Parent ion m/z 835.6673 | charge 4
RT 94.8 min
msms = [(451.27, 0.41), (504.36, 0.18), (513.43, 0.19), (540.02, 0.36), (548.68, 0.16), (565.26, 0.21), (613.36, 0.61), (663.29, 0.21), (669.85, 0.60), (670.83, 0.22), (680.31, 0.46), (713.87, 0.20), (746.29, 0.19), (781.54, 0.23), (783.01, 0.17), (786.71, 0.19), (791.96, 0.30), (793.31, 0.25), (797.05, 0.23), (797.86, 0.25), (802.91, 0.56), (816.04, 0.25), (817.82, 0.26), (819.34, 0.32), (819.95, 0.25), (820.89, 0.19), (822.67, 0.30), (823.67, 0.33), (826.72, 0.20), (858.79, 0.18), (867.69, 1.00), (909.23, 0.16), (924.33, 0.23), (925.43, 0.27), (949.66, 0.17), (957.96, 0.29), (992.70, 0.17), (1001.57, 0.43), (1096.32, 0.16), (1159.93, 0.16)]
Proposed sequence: [+304.2071]-TGNAYLTAELST[+79.9663]PDGSVADGEILDNK[+304.2071] (tentative, 45%) / [+304.2071]-TGNAYLTAELSTPDGS[+79.9663]VADGEILDNK[+304.2071] (speculative, 35%) / [+304.2071]-TGNAYLTAELS[+79.9663]TPDGSVADGEILDNK[+304.2071] (speculative, 10%)
Precursor neutral mass: 3338.640 Da
Annotation (top candidate):
* 451.27 = y1
* 565.26 = y2
* 613.36 = b9(2+)
* 663.29 = y3-NH3
* 669.85 = b10(2+)
* 680.31 = y3
* 793.31 = y4 or b5-H2O
* 819.34 = y13(2+)
* 867.69 = y14(2+)
* 924.33 = b6
* 957.96 = y15(2+)
* 1001.57 = y16(2+)

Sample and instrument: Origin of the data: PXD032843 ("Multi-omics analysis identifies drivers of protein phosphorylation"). The sample originates from Mus musculus. Proteins were digested with trypsin. Fragmentation: CID. Fragments were measured at unit resolution, so match them within 0.5 m/z.